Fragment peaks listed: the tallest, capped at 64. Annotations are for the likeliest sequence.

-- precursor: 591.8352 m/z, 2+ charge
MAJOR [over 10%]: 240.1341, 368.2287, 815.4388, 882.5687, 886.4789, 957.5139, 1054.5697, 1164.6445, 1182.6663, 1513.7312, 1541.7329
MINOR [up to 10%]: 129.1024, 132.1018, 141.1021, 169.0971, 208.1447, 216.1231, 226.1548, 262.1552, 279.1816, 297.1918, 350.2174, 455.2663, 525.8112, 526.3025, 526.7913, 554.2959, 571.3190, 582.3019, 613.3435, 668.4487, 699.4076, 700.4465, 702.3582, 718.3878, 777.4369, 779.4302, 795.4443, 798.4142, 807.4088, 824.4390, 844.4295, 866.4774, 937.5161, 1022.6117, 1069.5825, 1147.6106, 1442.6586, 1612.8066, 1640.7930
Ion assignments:
y1 132.10
int. PA-CO 141.10
int. PA 169.10
b2-H2O 208.14
b2 226.15
int. PAA 240.13
b3-H2O 279.18
b3 297.19
b4-H2O 350.22
b4 368.23
y5-NH3 554.30
y5 571.32
y6 718.39
y7-NH3 798.41
y7 815.44
y8 886.48
y9 957.51
y10 1054.57
prec 1182.67
Best candidate: KPAAPFPRGEL (prob. 0.99)
PTMs: none | Calculated mass: 1181.6557 Da | Precursor mass error: +0.1 ppm | Share of listed intensity explained: 71% | Bond coverage: 7 of 10 | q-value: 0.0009 | Protein match: Homeobox protein TGIF2 (TGIF2, Q9GZN2)

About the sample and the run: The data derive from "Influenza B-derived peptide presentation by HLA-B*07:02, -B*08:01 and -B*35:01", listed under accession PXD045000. The sample is from Homo sapiens. Experimental condition: strain: C1R.B*07:02; material: B-lymphoblastoid cells; genotype: transfected with HLA-B*07:02; treatment: uninfected; extract: HLA class I peptides immunopurified with W6/32 antibody; fraction: pool 6. Protease digestion: not performed. Spectra were acquired on Q Exactive.